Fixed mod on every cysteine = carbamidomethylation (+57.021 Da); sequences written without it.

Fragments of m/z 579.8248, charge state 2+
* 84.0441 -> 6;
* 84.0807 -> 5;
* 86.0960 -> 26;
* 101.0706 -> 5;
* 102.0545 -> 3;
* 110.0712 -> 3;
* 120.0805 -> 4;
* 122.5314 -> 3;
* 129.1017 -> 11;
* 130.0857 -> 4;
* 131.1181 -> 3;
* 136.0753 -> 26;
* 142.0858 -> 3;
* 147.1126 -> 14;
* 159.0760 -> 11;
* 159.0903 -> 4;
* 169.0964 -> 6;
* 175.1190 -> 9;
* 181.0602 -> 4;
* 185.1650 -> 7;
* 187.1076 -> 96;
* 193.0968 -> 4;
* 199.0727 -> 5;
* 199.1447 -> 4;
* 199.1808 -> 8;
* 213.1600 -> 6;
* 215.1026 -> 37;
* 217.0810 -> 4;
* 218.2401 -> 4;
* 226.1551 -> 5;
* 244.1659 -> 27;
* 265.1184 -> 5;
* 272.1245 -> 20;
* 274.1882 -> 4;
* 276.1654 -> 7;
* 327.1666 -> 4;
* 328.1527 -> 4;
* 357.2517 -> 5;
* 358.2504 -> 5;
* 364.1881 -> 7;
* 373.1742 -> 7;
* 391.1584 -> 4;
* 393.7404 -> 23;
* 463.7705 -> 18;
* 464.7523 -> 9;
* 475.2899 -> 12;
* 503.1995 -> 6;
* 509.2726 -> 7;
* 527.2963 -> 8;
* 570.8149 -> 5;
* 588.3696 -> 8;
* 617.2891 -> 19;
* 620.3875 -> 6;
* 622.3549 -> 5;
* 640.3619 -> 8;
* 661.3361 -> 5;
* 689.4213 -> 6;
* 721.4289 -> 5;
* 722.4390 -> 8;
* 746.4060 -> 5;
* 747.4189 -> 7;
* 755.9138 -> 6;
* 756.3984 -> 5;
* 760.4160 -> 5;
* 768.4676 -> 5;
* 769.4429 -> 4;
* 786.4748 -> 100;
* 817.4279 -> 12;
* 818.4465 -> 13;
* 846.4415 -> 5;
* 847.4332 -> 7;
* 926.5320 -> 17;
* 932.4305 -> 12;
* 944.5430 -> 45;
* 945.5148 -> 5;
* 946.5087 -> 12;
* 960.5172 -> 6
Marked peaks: y1 at 147.11, y4 at 475.29, y5 at 588.37, y6 at 689.42, y7 at 786.47, y7(2+) at 393.74, y9 at 944.54, b2 at 215.10, b3 at 272.12, b4 at 373.17, y1-18 at 129.10, y1-17 at 130.09, y7-18 at 768.47, y7-17 at 769.44, y9-18 at 926.53, y9-18(2+) at 463.77, a2 at 187.11, precursor-18(2+) at 570.81, GT internal at 159.08, imm(K-17) at 84.08, imm(L/I) at 86.10
Putative peptide: DVGTPTLNTIK
Probability correct: 0.99
Modified residues: none
Theoretical neutral mass: 1157.6292 Da
Backbone bonds with an ion: 7 of 10
Protein match: Serine/threonine-protein phosphatase (TGME49_251850, S8GAA8)
Residues: 129-139
Taxon: Toxoplasma gondii
Observed mass: 1157.635 Da
Order taken from the database: D1-V2, N8-I10

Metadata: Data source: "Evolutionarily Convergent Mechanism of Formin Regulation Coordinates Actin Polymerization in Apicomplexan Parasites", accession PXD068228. Derived from Toxoplasma gondii ME49. The sample: strain: ME49; extract: in-gel tryptic digest. The digestion used trypsin. Instrument = Orbitrap Eclipse.